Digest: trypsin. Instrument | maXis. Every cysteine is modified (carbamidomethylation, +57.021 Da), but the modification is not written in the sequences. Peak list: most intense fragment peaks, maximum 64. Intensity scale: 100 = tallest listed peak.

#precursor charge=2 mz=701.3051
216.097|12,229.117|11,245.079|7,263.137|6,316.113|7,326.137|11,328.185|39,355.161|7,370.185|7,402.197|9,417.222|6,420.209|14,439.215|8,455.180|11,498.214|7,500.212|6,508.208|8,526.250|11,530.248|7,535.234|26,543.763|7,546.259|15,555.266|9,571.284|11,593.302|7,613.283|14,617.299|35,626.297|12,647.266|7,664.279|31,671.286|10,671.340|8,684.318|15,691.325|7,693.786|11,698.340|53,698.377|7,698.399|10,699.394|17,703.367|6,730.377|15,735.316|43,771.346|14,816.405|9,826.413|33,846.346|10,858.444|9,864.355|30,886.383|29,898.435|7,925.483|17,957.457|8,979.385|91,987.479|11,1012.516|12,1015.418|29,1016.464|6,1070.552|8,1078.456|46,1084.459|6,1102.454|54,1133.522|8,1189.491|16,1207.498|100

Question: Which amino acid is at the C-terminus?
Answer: Lysine, symbol K.

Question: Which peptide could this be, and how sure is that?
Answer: {"GELSEDSASSYEK": 0.99}

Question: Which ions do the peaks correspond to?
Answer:
y3: 439.215
b5-H2O: 498.214
y9++: 508.208
y4: 526.250
y5: 613.283
y12-NH3++: 664.279
y6: 684.318
y7: 771.346
y8: 886.383
y9: 1015.418
y10-H2O: 1084.459
y10: 1102.454